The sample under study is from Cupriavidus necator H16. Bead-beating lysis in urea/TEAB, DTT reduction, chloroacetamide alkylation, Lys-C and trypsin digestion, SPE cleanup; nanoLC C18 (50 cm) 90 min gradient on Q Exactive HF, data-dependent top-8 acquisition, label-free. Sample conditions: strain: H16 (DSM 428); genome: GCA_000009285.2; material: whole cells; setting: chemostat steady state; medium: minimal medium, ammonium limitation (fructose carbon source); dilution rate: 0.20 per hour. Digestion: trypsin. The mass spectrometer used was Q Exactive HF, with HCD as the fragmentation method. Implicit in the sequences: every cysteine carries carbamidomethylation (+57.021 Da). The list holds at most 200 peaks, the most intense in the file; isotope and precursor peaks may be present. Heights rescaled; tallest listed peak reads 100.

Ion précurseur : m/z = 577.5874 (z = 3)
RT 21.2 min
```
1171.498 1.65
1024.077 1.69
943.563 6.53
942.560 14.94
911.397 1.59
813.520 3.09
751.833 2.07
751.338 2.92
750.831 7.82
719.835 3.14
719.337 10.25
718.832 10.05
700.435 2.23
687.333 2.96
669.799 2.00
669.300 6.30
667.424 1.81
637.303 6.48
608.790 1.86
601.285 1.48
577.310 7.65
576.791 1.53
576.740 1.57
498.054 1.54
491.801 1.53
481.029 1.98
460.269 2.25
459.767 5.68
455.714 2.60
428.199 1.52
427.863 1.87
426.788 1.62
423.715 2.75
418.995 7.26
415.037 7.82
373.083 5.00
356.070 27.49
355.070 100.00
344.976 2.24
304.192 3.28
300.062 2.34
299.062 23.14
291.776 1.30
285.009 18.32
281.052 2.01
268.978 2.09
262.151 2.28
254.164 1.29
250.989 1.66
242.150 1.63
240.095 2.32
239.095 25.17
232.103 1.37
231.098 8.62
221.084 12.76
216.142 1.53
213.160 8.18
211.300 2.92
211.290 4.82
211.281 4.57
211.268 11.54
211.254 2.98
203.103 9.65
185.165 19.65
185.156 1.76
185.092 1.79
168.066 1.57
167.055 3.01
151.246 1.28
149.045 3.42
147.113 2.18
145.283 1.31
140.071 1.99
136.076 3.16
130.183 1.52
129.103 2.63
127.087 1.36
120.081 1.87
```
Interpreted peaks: 455.714 y7^2+, 669.300 y12^2+, 750.831 y13^2+, 231.098 b2, 423.715 y7-CH4SO^2+, 637.303 y12-CH4SO^2+, 718.832 y13-CH4SO^2+, 203.103 a2, 136.076 immonium Y, 232.103 b2 iso1, 669.799 y12^2+ iso1, 719.337 y13-CH4SO^2+ iso1, 719.835 y13-CH4SO^2+ iso2, 751.338 y13^2+ iso1, 751.833 y13^2+ iso2
Peptide: TEYGPGTDM(ox)RVDM(ox)AR [60%]
Precursor neutral mass: 1729.740 Da